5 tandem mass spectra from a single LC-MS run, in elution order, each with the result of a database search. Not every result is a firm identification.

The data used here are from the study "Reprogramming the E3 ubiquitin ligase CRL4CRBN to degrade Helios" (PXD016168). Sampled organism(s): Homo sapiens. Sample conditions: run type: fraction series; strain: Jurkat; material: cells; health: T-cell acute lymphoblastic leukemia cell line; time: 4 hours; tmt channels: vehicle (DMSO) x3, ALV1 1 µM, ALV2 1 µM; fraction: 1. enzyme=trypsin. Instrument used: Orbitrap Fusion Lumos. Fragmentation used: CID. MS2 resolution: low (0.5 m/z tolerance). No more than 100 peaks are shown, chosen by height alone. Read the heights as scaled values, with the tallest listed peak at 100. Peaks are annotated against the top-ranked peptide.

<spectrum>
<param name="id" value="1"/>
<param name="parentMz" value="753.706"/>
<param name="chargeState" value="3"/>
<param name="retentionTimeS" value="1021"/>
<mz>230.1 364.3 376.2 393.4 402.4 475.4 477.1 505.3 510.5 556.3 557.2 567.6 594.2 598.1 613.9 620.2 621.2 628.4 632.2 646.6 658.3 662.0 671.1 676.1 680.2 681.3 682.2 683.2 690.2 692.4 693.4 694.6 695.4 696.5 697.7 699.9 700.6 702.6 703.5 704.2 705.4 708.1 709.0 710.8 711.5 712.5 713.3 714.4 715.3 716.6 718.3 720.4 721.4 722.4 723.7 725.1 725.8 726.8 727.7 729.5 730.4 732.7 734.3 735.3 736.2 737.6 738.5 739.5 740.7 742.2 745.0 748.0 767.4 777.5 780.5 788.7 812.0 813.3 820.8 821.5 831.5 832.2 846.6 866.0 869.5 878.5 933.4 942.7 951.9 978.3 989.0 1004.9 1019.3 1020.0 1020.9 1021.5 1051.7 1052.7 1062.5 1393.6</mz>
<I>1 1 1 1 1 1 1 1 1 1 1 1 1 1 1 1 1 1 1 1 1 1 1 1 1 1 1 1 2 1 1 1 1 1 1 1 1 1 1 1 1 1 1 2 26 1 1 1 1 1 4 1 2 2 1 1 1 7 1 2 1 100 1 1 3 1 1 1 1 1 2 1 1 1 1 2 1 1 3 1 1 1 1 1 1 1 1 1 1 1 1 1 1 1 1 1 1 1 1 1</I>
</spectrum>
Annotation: y12^2 at 820.8
Top hit: [TMT6plex]-M[Oxidation]QDTM[Oxidation]EENSESALRK[TMT6plex], good, 90%
Monoisotopic mass: 2258.0924 Da | Species: Homo sapiens | Observed mass: 2258.096 Da

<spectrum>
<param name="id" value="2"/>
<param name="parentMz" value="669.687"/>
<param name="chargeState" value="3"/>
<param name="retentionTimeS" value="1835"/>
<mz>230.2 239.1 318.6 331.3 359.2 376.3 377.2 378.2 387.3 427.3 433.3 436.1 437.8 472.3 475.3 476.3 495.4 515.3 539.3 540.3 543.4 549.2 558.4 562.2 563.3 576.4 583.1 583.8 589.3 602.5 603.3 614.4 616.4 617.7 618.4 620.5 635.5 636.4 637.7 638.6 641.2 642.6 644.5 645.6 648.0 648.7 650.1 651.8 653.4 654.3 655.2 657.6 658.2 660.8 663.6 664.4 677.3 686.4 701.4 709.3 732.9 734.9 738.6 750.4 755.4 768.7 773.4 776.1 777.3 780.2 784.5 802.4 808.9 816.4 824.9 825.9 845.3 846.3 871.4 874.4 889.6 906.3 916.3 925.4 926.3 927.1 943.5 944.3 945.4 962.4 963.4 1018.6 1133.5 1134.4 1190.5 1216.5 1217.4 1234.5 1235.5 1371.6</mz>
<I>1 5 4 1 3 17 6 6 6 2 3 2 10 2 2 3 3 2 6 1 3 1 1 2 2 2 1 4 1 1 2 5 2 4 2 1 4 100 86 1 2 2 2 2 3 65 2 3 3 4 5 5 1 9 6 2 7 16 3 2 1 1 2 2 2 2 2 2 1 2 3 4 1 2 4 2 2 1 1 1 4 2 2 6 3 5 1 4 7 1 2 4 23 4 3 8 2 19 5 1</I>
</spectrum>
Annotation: y1 at 376.3, y1 isotope at 377.2, y4^2 at 387.3, y5^2 at 437.8, y6^2 at 495.4, y2 at 539.3, y2 isotope at 540.3, b3 at 543.4, b4 at 614.4, y3 at 636.4, b11-18^2 at 677.3, b11^2 at 686.4, b5 at 701.4, y4 at 773.4, b6-18 at 784.5, b6 at 802.4, y13^2 at 824.9, b7 at 889.6, b8 at 1018.6, b9 at 1133.5, b9 isotope at 1134.4, b10 at 1234.5, b10 isotope at 1235.5
Top hit: [TMT6plex]-ELAASTSEDTHPYK[TMT6plex], firm, 99%
Monoisotopic mass: 2006.0362 Da | Species: Homo sapiens | Observed mass: 2006.039 Da

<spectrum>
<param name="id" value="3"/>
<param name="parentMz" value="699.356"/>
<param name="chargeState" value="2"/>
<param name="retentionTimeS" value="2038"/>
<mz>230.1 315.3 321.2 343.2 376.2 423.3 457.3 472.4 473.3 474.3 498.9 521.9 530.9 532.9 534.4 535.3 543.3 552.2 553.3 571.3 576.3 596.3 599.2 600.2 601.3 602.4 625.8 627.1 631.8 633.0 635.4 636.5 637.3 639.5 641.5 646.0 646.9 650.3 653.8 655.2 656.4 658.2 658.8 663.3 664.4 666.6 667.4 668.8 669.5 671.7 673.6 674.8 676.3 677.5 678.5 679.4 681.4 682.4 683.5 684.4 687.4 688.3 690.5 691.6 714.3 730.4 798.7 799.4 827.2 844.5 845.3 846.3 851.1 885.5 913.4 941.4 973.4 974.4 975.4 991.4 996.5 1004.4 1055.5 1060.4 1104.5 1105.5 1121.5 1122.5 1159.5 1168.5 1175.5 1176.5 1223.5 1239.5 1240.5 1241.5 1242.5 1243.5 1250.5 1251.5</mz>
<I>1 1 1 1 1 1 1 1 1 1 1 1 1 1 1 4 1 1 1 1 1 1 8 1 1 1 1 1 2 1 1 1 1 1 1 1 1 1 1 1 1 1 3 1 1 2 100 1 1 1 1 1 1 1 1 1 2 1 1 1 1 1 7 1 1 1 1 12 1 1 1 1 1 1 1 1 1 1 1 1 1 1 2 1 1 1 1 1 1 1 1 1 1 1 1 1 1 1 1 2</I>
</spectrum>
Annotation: y4 at 599.2, y4 isotope at 600.2, b4-17 at 667.4, precursor-18^2 at 690.5, b5 at 799.4, y8 at 1055.5
Top hit: [TMT6plex]-INNIDNM[Oxidation]YR, good, 90%
Monoisotopic mass: 1396.6972 Da | Species: Homo sapiens | Observed mass: 1396.697 Da

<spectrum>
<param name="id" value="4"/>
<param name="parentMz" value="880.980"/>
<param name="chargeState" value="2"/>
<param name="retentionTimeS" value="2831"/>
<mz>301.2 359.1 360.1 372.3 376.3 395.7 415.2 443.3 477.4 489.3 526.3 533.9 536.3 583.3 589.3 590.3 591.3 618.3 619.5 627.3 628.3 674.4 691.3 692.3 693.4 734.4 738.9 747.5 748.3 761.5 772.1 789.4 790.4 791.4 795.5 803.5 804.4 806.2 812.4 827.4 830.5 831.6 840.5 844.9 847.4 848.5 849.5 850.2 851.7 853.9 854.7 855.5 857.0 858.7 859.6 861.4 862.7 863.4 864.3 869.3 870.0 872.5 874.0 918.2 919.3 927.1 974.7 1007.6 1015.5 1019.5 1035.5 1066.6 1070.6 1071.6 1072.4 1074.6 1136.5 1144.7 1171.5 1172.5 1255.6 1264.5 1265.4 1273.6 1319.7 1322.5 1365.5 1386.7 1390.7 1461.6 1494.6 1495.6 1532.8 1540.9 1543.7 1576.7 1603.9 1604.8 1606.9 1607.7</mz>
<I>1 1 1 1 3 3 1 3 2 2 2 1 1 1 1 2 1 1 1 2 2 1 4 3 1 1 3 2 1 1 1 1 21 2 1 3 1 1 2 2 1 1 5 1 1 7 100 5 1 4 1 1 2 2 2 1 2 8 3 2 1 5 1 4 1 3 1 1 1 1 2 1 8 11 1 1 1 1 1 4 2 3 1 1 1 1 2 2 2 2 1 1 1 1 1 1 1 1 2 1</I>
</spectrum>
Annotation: y1 at 376.3, b3 at 443.3, b4 at 590.3, b5 at 691.3, y4 at 747.5, y5-17 at 859.6, y7 at 1070.6
Top hit: [TMT6plex]-AAAM[Oxidation]TPPEEELK[TMT6plex], good, 90%
Monoisotopic mass: 1759.9432 Da | Species: Homo sapiens | Observed mass: 1759.945 Da

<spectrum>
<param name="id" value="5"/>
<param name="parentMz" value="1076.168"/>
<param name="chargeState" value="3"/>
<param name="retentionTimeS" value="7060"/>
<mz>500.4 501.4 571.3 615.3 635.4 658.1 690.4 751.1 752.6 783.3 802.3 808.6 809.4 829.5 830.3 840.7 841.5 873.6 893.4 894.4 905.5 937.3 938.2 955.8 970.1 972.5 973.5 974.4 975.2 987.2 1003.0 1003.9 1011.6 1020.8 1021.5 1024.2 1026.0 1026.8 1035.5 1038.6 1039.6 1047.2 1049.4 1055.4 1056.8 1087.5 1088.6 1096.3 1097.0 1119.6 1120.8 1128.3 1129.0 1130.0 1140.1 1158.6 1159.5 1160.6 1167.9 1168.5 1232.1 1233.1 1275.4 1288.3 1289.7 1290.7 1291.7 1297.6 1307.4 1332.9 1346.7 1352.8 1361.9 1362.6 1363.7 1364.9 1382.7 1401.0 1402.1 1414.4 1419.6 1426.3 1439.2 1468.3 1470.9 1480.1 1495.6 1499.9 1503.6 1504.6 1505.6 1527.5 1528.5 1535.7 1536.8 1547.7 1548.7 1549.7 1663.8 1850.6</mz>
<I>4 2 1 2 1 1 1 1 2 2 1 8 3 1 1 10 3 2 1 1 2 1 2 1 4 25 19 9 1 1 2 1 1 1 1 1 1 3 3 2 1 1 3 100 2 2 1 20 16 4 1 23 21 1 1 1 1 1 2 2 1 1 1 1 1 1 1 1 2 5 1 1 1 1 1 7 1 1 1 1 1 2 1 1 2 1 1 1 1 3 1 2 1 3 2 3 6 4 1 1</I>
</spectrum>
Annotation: y4 at 500.4, y4 isotope at 501.4, b11^2 at 840.7, y8 at 972.5, y8 isotope at 973.5, y9 at 1087.5, y9 isotope at 1088.6, b16^2 at 1128.3
Top hit: [TMT6plex]-M[Oxidation]EEEEGAK[TMT6plex]GEDEEMADPMEDVIIR, fair, 75%; or [TMT6plex]-MEEEEGAK[TMT6plex]GEDEEM[Oxidation]ADPMEDVIIR, speculative, 15%
Too few site-determining ions to place the modification firmly.
Species: Homo sapiens | Observed mass: 3225.482 Da